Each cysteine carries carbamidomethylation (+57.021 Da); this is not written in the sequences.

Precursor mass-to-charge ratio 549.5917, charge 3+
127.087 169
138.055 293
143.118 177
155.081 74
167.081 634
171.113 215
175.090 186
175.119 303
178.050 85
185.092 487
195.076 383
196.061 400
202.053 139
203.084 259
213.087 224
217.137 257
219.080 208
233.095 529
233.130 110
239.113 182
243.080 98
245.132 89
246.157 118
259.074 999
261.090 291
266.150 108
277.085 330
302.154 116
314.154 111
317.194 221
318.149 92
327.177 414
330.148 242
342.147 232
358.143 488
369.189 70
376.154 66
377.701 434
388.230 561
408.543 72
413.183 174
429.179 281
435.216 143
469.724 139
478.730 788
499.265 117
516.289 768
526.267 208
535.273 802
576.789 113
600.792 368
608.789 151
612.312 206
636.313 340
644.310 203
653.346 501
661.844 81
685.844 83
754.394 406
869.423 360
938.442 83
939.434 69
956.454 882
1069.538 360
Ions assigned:
y1	175.12
y2	246.16
y3	317.19
y4	388.23
y5	516.29
y6	653.35
y6²⁺	327.18
y7	754.39
y7²⁺	377.70
y8	869.42
y8²⁺	435.22
y9	956.45
y9²⁺	478.73
y10	1069.54
y10²⁺	535.27
y11²⁺	600.79
y12²⁺	636.31
y13²⁺	685.84
b2	277.09
b3	376.15
y5-NH3	499.27
y7-NH3²⁺	369.19
y9-H2O	938.44
y9-NH3	939.43
y9-H2O²⁺	469.72
y10-H2O²⁺	526.27
b2-CH4SO	213.09
b2-H2O	259.07
b3-H2O	358.14
b4-H2O	429.18
VA-CO internal	143.12
VA internal	171.11
AM-CO internal	175.09
AM internal	203.08
ML-CO internal	217.14
TH internal	239.11
ML internal	245.13
VAM internal	302.15
M[+15.9949]VA internal	318.15
Assignment: EM[+15.9949]VAMLSDTHQAAAR (confidence 0.99)
Mods: oxidation on M2
Calculated mass: 1645.7552 Da
Mass error: -1.2 ppm
Intensity explained: 69%
Cleavages seen: 13 of 14
Organism: Caulobacter vibrioides

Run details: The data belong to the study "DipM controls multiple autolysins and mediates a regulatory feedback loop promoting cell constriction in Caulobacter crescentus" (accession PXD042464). Sample source (organism): Caulobacter vibrioides. Sample conditions: strain: NA1000 derivative; material: cells; extract: anti-FLAG co-immunoprecipitation after formaldehyde crosslinking. Cleaved with trypsin. Instrument and fragmentation method: Q Exactive Plus, HCD.